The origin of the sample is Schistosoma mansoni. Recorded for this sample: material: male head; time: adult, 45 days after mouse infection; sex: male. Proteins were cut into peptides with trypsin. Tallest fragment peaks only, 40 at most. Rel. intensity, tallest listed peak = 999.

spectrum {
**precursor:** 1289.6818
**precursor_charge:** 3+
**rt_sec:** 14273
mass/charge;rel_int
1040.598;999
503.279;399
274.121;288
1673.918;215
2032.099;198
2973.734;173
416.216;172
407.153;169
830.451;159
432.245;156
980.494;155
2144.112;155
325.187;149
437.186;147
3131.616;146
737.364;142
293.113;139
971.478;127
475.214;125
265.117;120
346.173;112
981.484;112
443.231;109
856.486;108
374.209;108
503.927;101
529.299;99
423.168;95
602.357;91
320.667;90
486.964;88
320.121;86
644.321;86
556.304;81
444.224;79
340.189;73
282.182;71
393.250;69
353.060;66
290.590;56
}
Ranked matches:
1) YENPLYSLVDISTNLLSSSVDQFLKPIEVVAGLDK [60%]
Neutral mass: 3866.024 Da
Ions assigned: 265.117 (a2); 293.113 (b2); 325.187 (int NPL); 340.189 (int PIE); 374.209 (int PLY); 407.153 (b3); 416.216 (int ISTN); 432.245 (y4); 503.279 (y5); 602.357 (y6); 830.451 (y8); 1040.598 (y10); 1673.918 (y31-NH3++); 2032.099 (y19)